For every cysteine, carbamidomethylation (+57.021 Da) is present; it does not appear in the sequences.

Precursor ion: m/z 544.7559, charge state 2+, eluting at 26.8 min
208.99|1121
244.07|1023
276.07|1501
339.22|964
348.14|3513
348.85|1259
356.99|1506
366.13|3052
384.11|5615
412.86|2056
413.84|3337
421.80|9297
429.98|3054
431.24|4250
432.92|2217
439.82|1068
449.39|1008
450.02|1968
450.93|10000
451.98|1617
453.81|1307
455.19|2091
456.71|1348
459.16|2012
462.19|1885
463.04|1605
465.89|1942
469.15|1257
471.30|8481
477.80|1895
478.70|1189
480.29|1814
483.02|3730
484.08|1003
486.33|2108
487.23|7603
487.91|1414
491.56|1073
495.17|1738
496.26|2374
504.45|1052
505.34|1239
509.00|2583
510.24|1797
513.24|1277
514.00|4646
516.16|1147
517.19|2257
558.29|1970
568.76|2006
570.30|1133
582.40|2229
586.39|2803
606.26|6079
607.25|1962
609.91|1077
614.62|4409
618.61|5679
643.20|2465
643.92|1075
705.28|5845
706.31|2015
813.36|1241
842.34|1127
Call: DMHVSKDKE
Match confidence: 99%
Monoisotopic mass: 1087.4968 Da
Intensity explained: 36%
Bonds covered: 7 of 8
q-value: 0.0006
Protein: GPN-loop GTPase 1 (SPBC119.15, O42906)
Protein positions: 296-304
Fragment ions: y2 at 276.07, b3-H2O at 366.13, b3 at 384.11, y7++ at 421.80, b8++ at 471.30, b4 at 483.02, b4 M+1 at 484.08, y8++ at 487.23, b5 at 570.30, y5 at 606.26, y5 M+1 at 607.25, y6 at 705.28, y6 M+1 at 706.31, b7 at 813.36, y7 at 842.34

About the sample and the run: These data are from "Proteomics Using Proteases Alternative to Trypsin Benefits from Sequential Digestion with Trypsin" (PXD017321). The sample material stems from Schizosaccharomyces pombe OY26. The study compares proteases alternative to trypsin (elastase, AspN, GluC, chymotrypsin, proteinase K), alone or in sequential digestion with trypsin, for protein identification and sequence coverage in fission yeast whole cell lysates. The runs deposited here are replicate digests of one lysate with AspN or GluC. Sample conditions: strain: oy26; material: whole cell lysate; extract: in-gel digest with AspN. Digest: Asp-N. Precursors were fragmented using CID; instrument: LTQ Orbitrap Elite. Fragments were measured at unit resolution, so match them within 0.5 m/z.